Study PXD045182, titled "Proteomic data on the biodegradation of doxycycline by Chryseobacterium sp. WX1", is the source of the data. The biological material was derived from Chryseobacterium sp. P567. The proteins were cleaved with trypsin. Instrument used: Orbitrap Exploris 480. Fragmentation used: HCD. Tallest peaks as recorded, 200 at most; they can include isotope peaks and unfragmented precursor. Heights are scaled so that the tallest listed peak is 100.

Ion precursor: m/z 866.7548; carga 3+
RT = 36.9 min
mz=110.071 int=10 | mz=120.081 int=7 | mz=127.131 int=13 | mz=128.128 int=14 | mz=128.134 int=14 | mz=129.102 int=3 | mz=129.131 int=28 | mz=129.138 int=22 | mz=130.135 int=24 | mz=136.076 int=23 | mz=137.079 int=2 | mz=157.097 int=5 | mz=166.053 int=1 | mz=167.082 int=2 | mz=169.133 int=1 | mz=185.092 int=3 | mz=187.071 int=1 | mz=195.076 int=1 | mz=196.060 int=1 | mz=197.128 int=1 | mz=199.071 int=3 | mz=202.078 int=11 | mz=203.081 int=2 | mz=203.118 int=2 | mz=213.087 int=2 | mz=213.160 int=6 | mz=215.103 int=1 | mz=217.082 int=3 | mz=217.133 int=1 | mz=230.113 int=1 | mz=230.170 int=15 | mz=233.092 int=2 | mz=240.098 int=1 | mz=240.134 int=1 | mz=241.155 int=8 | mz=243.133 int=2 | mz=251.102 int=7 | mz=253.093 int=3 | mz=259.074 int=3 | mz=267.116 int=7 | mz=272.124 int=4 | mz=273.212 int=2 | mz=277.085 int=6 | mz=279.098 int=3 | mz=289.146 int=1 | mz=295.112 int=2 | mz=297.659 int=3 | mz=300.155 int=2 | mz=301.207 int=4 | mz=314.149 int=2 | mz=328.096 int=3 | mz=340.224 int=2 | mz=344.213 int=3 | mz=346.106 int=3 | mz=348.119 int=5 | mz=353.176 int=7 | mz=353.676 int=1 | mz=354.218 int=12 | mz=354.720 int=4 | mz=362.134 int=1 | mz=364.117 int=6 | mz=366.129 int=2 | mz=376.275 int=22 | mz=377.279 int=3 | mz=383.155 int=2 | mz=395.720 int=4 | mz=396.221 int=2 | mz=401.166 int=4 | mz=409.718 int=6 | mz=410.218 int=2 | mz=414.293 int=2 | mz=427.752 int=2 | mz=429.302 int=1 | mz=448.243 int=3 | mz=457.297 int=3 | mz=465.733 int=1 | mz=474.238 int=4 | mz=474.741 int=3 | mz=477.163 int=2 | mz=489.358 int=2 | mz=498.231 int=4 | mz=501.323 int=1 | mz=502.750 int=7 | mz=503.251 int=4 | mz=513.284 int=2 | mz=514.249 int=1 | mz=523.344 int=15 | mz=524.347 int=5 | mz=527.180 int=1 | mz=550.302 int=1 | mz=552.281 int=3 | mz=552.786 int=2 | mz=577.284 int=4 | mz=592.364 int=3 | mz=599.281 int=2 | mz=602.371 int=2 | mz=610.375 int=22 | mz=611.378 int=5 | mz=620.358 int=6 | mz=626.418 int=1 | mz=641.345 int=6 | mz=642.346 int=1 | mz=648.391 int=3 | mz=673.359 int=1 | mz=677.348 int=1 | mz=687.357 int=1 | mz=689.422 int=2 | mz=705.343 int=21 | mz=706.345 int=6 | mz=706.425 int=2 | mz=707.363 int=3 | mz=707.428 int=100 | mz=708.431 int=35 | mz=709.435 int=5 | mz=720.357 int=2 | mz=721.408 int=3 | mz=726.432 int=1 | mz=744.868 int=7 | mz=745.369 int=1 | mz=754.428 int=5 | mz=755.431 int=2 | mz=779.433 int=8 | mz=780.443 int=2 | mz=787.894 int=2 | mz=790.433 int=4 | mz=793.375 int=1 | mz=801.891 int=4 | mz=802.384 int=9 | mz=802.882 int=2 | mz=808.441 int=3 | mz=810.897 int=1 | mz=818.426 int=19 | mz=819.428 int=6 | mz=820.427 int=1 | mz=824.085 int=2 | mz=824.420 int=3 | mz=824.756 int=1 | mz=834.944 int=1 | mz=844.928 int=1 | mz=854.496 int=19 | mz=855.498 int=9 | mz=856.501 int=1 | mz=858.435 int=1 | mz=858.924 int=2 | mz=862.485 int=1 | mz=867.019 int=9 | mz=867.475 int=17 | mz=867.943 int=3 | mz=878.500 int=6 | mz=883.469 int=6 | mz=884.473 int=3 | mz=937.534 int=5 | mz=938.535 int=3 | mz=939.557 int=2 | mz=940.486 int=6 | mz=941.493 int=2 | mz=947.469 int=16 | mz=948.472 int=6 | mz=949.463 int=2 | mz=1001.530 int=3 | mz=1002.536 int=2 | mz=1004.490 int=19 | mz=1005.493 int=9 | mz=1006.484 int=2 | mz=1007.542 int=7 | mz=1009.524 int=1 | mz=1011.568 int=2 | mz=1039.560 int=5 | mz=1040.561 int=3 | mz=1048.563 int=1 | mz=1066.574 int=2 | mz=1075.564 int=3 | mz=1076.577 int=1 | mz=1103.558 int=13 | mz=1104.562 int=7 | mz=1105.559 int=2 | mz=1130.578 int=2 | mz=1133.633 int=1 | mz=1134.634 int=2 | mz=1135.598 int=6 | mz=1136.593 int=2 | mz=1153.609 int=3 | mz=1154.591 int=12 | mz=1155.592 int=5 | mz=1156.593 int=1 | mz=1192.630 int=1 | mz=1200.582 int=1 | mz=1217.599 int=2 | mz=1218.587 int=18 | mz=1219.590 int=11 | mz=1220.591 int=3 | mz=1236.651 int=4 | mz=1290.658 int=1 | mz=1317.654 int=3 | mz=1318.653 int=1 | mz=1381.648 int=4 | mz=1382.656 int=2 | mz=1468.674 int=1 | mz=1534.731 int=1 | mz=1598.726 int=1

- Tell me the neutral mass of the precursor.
  2597.243 Da, calculated as (m/z − 1.00728) × 3.

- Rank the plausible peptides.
    (tmt)-AM(ox)EQIEGVDYSEM(ox)FPSFK(tmt) (99%)

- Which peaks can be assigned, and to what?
  y4 707.428 | y4 isotope 708.431 | tag reporter 129.131 | tag reporter 130.135 | imm(Y) 136.076 | tag reporter 129.138 | y3 610.375 | y1 376.275 | b4 705.343 | b7 1004.490 | b5 818.426 | y5 854.496 | b9 1218.587 | b6 947.469 | y2 523.344 | cleaved tag 230.170 | tag reporter 128.128 | tag reporter 128.134 | b8 1103.558 | tag reporter 127.131 | y4^2+ 354.218 | b9-CH4SO 1154.591 | b9 isotope 1219.590 | y5 isotope 855.498 | b7 isotope 1005.493 | M(ox)F-CO internal 267.116 | YS internal 251.102 | imm(F) 120.081 | b8 isotope 1104.562 | SEM(ox) internal 364.117 | b5 isotope 819.428 | b4-CH4SO 641.345 | M(ox)E internal 277.085 | b6-CH4SO 883.469 | b6 isotope 948.472 | b4 isotope 706.345 | b5-CH4SO 754.428 | GV internal 157.097 | y3 isotope 611.378 | b9-CH4SO isotope 1155.592 | y4 2nd isotope 709.435 | y6-CH4SO 937.534 | b8-CH4SO 1039.560 | y2 isotope 524.347 | DYS-H2O internal 348.119 | b1 301.207 | a5 790.433 | y4^2+ isotope 354.720 | GVD internal 272.124 | b3 577.284 | b10 1381.648 | EGVD internal 401.166 | y6 1001.530 | b2 448.243 | b9 2nd isotope 1220.591 | SEM(ox)-H2O internal 346.106 | GV-CO internal 129.102 | DY internal 279.098 | M(ox)E-H2O internal 259.074 | y1 isotope 377.279 | PS internal 185.092 | SE internal 217.082 | y6-CH4SO isotope 938.535 | b6-CH4SO isotope 884.473 | a8 1075.564 | SE-H2O internal 199.071 | b10-CH4SO 1317.654 | b8-CH4SO isotope 1040.561 | y3-H2O 592.364 | y8-CH4SO 1153.609 | y7-CH4SO 1066.574 | DYS internal 366.129 | b10 isotope 1382.656 | y4-H2O 689.422 | y8 1217.599 | y6 isotope 1002.536 | b5-CH4SO isotope 755.431 | b8 2nd isotope 1105.559 | IE internal 243.133 | a1 273.212 | y5^2+ 427.752 | imm(Y) isotope 137.079 | y7 1130.578 | IEG internal 300.155 | PS-H2O internal 167.082 | M(ox)F internal 295.112 | YS-H2O internal 233.092 | b3-CH4SO 513.284 | y5 2nd isotope 856.501 | b5 2nd isotope 820.427 | b10-CH4SO isotope 1318.653 | YSEM(ox) internal 527.180 | a8 isotope 1076.577 | b11 1468.674 | b9-CH4SO 2nd isotope 1156.593 | EG internal 187.071 | b9-H2O 1200.582 | a4 677.348 | VD internal 215.103 | b4-CH4SO isotope 642.346

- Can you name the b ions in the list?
  b1, b2, b3, b4, b5, b6, b7, b8, b9, b10 and b11.